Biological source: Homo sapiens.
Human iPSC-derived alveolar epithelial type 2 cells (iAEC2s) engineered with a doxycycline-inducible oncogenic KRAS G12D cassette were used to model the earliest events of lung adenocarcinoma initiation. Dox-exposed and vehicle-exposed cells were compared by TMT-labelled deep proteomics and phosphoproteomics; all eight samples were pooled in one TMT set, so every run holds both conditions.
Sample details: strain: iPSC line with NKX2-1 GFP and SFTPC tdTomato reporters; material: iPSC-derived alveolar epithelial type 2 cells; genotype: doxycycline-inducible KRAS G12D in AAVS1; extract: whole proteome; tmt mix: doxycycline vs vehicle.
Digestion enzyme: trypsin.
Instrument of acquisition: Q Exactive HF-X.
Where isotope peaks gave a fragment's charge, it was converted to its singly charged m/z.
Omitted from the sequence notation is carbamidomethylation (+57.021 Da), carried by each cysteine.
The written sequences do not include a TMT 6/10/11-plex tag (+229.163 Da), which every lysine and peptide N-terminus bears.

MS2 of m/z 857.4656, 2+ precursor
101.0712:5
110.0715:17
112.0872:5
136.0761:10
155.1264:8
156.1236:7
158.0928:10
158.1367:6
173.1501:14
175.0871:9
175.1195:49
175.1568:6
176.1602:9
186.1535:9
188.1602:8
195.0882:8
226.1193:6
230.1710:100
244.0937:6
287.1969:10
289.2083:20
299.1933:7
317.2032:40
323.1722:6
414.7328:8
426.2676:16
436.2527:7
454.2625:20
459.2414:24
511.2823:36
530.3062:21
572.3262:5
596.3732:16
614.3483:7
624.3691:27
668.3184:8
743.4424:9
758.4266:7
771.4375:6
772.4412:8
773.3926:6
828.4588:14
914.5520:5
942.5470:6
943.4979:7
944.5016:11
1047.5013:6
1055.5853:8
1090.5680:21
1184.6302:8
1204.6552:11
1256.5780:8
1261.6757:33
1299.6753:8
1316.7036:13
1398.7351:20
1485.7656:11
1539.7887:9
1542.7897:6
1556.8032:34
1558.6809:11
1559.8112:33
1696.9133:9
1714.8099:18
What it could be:
* SHGLFGLNENQLR	very strong
Molecular formula: C72[13C]4H121N22[15N]O22 | Error: +0.3 ppm | Explained intensity: 52% | Bonds covered: 10 of 12 | Order not fixed by the main ion series: N10-L12
Peak assignments: 230.1710 (tag ion), 175.1195 (y1), 317.2032 (b1), 511.2823 (b3), 624.3691 (b4), 1090.5680 (y9), 530.3062 (y4), 454.2625 (b2), 289.2083 (a1), 110.0715 (imm H), 596.3732 (a4), 426.2676 (a2), 828.4588 (b6), 158.0928 (y1-NH3), 743.4424 (a5), 414.7328 (b6^2), 1184.6302 (b9), 1055.5853 (b8), 943.4979 (y8), 436.2527 (b2-H2O), 773.3926 (y6), 771.4375 (b5), 101.0712 (imm Q), 112.0872 (imm R-NH3)